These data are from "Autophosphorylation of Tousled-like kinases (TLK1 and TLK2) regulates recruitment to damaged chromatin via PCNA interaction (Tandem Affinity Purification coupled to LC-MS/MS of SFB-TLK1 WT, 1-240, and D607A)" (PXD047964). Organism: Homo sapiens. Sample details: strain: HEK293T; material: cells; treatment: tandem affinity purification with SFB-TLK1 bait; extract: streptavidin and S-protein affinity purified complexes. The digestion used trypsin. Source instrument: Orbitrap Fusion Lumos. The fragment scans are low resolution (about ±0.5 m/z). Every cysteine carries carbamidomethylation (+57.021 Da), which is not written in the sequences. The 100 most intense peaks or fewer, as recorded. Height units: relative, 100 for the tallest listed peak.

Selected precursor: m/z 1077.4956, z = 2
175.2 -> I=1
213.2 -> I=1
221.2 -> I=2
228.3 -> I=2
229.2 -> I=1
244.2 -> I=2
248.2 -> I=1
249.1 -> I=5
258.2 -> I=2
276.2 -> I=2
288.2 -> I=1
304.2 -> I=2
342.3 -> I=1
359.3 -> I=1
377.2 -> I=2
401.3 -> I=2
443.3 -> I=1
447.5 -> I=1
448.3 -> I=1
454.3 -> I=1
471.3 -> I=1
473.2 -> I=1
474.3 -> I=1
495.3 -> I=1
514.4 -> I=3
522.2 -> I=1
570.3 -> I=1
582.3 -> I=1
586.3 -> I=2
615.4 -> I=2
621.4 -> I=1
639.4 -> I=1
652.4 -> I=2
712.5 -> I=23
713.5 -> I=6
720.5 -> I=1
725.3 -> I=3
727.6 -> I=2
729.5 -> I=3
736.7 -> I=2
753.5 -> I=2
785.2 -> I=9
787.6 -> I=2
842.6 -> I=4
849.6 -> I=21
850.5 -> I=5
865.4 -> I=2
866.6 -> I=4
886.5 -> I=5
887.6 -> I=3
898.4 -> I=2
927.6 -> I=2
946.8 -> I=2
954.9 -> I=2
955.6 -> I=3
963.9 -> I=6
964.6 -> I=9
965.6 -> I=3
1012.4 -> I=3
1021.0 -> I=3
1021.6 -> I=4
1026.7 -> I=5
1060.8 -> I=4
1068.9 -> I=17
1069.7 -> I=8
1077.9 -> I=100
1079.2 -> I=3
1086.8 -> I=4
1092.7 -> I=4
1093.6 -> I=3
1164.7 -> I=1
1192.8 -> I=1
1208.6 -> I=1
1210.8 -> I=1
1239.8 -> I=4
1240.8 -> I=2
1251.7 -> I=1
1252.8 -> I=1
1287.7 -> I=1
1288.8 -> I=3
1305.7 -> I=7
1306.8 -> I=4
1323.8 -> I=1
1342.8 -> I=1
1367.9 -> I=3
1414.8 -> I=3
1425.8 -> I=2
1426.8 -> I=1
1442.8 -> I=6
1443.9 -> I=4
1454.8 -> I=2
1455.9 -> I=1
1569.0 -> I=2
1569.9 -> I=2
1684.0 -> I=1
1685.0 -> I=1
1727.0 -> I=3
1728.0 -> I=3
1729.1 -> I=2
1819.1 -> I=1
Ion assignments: y1 +R (175.2) | y2 +E (304.2) | y3 +N[Ammonia-loss] (401.3) | y4 +L (514.4) | y5 +T (615.4) | y6 +P (712.5) | y7 +H (849.6) | y8 +D (964.6) | y9 +K (1092.7) | y10 +F (1239.8) | y11 +Q (1367.9) | y12 +S (1454.8) | y13 +N (1569.0) | y13++ (785.2) | y14 +D (1684.0) | y14++ (842.6) | b2 +IN (228.3) | b3 +N (342.3) | b4 +E (471.3) | b5 +D (586.3) | b7 +NS (787.6) | b11 (1305.7) | b12 +H (1442.8) | b4-NH3 (454.3) | b8-NH3 (898.4) | b11-H2O (1287.7) | b12-NH3 (1425.8) | a4 (443.3) | a12 (1414.8) | parent-H2O++ (1068.9) | y6 isotope (713.5) | y7 isotope (850.5) | y8 isotope (965.6) | y9 isotope (1093.6) | y10 isotope (1240.8) | b11 isotope (1306.8) | b12-NH3 isotope (1426.8) | b12 isotope (1443.9) | y12 isotope (1455.9) | y13 isotope (1569.9) | y14 isotope (1685.0)
Possible identities:
1) INNEDNSQFKDHPTLN[Ammonia-loss]ER [likely, 70%]
Precursor neutral mass: 2152.977 Da